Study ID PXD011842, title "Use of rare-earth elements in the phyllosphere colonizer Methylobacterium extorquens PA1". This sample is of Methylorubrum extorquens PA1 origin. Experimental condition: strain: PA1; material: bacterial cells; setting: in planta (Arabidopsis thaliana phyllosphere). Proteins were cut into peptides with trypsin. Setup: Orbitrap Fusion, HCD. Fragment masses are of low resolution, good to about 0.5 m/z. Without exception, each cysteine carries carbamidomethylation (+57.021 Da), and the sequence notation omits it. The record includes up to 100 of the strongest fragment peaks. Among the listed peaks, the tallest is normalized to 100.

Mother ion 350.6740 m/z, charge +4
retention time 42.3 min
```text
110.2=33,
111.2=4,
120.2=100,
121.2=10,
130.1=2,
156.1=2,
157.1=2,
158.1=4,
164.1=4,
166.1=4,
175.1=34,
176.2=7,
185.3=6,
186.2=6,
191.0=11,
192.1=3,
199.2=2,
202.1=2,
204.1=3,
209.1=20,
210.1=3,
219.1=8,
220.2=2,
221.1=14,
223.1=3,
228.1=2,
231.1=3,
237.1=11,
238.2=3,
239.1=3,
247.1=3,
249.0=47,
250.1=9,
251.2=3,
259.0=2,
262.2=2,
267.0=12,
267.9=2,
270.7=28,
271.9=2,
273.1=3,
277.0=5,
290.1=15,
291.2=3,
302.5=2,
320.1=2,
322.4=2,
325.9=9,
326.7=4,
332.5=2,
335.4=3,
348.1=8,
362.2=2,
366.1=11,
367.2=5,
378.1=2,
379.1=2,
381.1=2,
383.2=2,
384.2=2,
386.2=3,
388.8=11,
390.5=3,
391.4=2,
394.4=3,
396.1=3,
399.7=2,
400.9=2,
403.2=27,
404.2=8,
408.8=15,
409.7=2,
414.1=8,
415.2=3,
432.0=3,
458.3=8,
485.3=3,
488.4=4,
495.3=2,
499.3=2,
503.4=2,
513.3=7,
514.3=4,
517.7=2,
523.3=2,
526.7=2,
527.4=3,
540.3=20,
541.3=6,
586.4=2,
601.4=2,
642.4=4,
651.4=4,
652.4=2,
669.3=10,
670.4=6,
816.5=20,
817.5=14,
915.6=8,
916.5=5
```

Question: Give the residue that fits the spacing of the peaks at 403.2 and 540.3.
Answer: The observed gap, 137.1, agrees with the residue mass of histidine (H), 137.1.

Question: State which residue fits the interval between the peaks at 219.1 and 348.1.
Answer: Observed 129.0, residue mass 129.0, matched to glutamate (E).

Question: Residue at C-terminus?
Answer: Arginine, i.e. R.

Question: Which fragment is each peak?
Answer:
mz,ion
175.1,y1
290.1,y2
403.2,y3
540.3,y4
270.7,y4++
669.3,y5
816.5,y6
408.8,y6++
915.6,y7
458.3,y7++
526.7,y8++
219.1,b2
348.1,b3
485.3,b4
366.1,b6++
157.1,y1-H2O
158.1,y1-NH3
386.2,y3-NH3
523.3,y4-NH3
191.0,a2
110.2,H immonium
120.2,F immonium
404.2,y3 isotope
541.3,y4 isotope
670.4,y5 isotope
916.5,y7 isotope

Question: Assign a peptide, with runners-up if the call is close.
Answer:
  AFEHVFEHLDR (confidence 99%)

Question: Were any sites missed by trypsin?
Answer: It has none.

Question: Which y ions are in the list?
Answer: y1, y2, y3, y4, y5, y6, y7 and y8.

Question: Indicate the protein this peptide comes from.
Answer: Uncharacterized protein (BK022_04905, A0A1S1PA94), residues 33 to 43 (shared; other genes: 1).